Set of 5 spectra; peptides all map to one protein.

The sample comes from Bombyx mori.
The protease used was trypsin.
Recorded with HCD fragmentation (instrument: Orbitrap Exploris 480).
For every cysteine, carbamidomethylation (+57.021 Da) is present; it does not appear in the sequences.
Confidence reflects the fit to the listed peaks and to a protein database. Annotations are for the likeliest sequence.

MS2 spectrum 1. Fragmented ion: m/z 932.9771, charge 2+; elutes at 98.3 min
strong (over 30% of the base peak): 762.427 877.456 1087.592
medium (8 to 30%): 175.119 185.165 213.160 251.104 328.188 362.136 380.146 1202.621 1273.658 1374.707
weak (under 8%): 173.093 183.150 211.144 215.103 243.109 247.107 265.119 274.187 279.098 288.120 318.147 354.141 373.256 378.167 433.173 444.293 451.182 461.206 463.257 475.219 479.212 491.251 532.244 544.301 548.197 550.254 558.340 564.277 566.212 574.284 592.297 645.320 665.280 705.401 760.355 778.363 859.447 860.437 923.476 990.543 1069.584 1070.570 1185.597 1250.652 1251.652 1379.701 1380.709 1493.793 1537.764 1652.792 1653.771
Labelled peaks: 1087.59 is y10 | 762.43 is y7 | 877.46 is y8 | 328.19 is b3 | 1202.62 is y11 | 185.17 is a2 | 1273.66 is y12 | 1374.71 is y13 | 213.16 is b2 | 251.10 is int. DY-CO | 175.12 is y1 | 380.15 is int. DYT | 362.14 is int. DYT-H2O | 279.10 is int. DY | 288.12 is int. TAD | 463.26 is a4 | 451.18 is int. DYTA | 990.54 is y9 | 1652.79 is y15 | 544.30 is y10^2+ | 1070.57 is y10-NH3 | 265.12 is int. YT | 1537.76 is y14 | 274.19 is y2 | 778.36 is b7 | 705.40 is y6 | 491.25 is b4 | 860.44 is y8-NH3 | 558.34 is y5 | 378.17 is int. VDY | 574.28 is b5-H2O | 173.09 is int. TA | 247.11 is int. YT-H2O | 760.36 is b7-H2O | 183.15 is int. PL-CO | 592.30 is b5 | 479.21 is int. VDYT | 373.26 is y3 | 444.29 is y4 | 215.10 is int. VD | 1185.60 is y11-NH3 | 645.32 is b6-H2O | 211.14 is int. PL
Ranking: {"IVDYTADPLN[Deamidated]GFNAVVR": "high"}

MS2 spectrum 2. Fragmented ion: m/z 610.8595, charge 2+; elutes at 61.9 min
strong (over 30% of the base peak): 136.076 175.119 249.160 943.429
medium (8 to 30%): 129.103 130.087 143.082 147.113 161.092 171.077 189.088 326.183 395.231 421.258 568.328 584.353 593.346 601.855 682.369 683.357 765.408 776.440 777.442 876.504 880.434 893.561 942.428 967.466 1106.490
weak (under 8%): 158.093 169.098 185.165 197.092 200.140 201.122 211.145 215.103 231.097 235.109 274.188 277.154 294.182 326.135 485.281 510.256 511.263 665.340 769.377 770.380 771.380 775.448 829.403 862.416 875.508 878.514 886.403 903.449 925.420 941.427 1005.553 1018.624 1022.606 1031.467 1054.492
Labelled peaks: 175.12 is y1 | 893.56 is y9 | 601.86 is parent-H2O^2+ | 584.35 is y6 | 326.18 is y3-NH3 | 1022.61 is y10 | 878.51 is b8 | 485.28 is y5 | 158.09 is y1-NH3
Ranking: {"[Acetyl]-REPLVVAAPAR": "fairly high"}

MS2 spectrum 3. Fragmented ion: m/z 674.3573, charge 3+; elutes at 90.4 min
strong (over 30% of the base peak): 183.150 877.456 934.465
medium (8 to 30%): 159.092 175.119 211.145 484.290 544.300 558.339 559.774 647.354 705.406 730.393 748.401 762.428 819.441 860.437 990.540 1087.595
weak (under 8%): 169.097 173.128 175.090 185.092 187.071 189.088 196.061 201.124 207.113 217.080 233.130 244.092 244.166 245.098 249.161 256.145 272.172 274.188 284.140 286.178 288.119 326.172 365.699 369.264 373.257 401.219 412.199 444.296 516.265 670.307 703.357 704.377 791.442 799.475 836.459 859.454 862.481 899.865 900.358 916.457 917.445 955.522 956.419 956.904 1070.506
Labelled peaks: 877.46 is y8 | 934.47 is b8 | 183.15 is int. PL-CO | 484.29 is b4 | 762.43 is y7 | 990.54 is y9 | 647.35 is b5 | 175.12 is y1 | 1087.60 is y10 | 819.44 is b7 | 748.40 is b6 | 211.15 is int. PL | 730.39 is b6-H2O | 544.30 is y10^2+ | 860.44 is y8-NH3 | 558.34 is y5 | 705.41 is y6 | 791.44 is a7 | 917.45 is b8-NH3 | 365.70 is b6-H2O^2+ | 401.22 is b7-H2O^2+ | 274.19 is y2 | 326.17 is int. DPL | 288.12 is int. TAD | 916.46 is b8-H2O | 369.26 is b3 | 444.30 is y4 | 373.26 is y3 | 516.27 is b9^2+ | 187.07 is int. AD
Ranking: {"RIVDYTADPLN[Deamidated]GFNAVVR": "high"}

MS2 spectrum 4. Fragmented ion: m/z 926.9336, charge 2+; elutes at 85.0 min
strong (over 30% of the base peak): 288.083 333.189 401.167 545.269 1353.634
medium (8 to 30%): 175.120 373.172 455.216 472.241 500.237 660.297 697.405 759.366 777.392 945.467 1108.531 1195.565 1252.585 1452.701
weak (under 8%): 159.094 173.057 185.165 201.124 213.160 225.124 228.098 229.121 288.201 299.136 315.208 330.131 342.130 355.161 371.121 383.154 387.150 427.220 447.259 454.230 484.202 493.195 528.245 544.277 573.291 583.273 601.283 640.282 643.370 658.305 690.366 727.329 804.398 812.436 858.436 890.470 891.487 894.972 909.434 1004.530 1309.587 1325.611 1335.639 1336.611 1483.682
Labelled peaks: 545.27 is y5 | 288.08 is b3 | 1353.63 is y13 | 333.19 is y3 | 401.17 is b4 | 1252.59 is y12 | 373.17 is a4 | 945.47 is y9 | 472.24 is a5 | 1108.53 is y10 | 660.30 is y6 | 759.37 is y7 | 500.24 is b5 | 175.12 is y1 | 1452.70 is y14 | 1195.57 is y11 | 858.44 is y8 | 201.12 is int. VT | 583.27 is b6-H2O | 601.28 is b6 | 173.06 is b2 | 528.25 is y5-NH3 | 1336.61 is y13-NH3 | 229.12 is int. DL | 573.29 is a6 | 727.33 is b8-H2O | 185.17 is int. LV-CO | 213.16 is int. LV | 658.31 is b7 | 383.15 is b4-H2O
Ranking: {"N[Deamidated]GDLVTGSYSVVDPDGTR": "high"}

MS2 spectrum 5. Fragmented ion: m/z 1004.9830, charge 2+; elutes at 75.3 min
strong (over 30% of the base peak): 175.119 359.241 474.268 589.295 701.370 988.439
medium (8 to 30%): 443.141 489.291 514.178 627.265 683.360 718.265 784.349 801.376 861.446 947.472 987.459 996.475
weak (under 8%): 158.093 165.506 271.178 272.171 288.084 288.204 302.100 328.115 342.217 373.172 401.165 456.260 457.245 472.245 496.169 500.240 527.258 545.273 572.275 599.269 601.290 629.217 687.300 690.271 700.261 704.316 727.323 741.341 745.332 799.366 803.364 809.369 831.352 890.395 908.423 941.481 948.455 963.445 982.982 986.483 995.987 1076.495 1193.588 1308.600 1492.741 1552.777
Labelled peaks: 175.12 is y1 | 701.37 is y6 | 683.36 is y6-H2O | 489.29 is y4 | 947.47 is y18^2+ | 996.48 is parent-NH3^2+ | 861.45 is y16^2+ | 328.12 is int. DPD | 1308.60 is b13 | 288.08 is b3 | 401.17 is b4 | 995.99 is parent-H2O^2+ | 527.26 is int. PDGTR | 158.09 is y1-NH3 | 500.24 is b5 | 745.33 is b8 | 472.25 is a5 | 373.17 is a4 | 890.40 is b9-H2O | 1076.50 is b11-H2O | 601.29 is b6 | 727.32 is b8-H2O | 799.37 is y7-NH3
Ranking: {"N[Deamidated]GDLVTGSYSVVDPDGTRR": "high"}

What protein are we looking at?
Larval cuticle protein (100101156, Q2F5V5).

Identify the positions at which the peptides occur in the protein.
NGDLVTGSYSVVDPDGTR (56-73), NGDLVTGSYSVVDPDGTRR (56-74), RIVDYTADPLNGFNAVVR (74-91), IVDYTADPLNGFNAVVR (75-91), REPLVVAAPAR (92-102).

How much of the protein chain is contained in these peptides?
Coverage = 47/155 residues = 30%.